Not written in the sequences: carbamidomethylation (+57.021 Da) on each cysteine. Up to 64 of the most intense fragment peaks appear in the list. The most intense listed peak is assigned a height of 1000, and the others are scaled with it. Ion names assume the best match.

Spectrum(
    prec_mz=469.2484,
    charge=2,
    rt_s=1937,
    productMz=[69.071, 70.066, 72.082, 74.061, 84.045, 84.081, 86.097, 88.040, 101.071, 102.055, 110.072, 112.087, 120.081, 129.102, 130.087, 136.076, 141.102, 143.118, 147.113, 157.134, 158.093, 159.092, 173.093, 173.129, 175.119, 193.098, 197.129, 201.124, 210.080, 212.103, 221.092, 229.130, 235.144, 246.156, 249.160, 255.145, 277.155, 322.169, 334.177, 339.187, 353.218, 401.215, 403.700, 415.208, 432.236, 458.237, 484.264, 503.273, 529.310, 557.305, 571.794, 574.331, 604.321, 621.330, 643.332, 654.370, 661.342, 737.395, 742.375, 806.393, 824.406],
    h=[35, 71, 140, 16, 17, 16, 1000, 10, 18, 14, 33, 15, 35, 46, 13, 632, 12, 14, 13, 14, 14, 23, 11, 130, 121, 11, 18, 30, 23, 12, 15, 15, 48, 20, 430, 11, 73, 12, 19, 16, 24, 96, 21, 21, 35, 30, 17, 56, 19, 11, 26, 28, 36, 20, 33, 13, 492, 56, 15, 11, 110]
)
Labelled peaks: {"175.119": "y1 +R", "246.156": "y2 +A", "432.236": "y3 +W", "503.273": "y4 +A", "604.321": "y5 +T", "661.342": "y6 +G", "824.406": "y7 +Y", "277.155": "b2 +IY", "334.177": "b3 +G", "158.093": "y1-NH3", "229.130": "y2-NH3", "415.208": "y3-NH3", "643.332": "y6-H2O", "322.169": "y6-H2O^2", "806.393": "y7-H2O", "403.700": "y7-H2O^2", "249.160": "a2", "173.093": "TA internal", "193.098": "YG-CO internal", "221.092": "YG internal", "74.061": "Imm-T", "86.097": "Imm-L/I", "112.087": "Imm-R-NH3", "136.076": "Imm-Y", "159.092": "Imm-W"}
Ranked matches: {"IYGTAWAR": 0.99}
Modified residues: none
Elemental formula: C44H64N12O11
Monoisotopic mass: 936.4818 Da
Precursor mass error: +0.5 ppm
Share of listed intensity explained: 74%
Backbone bonds with an ion: 7 of 7
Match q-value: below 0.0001
Protein match: Threonine--tRNA ligase (thrS, Q0KBZ3)
Taxon: Cupriavidus necator
Precursor neutral mass: 936.482 Da
Residues whose order the peaks leave open: none

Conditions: Source organism: Cupriavidus necator H16. The enzyme used for digestion was trypsin. Mass spectrometer Q Exactive HF, fragmentation HCD.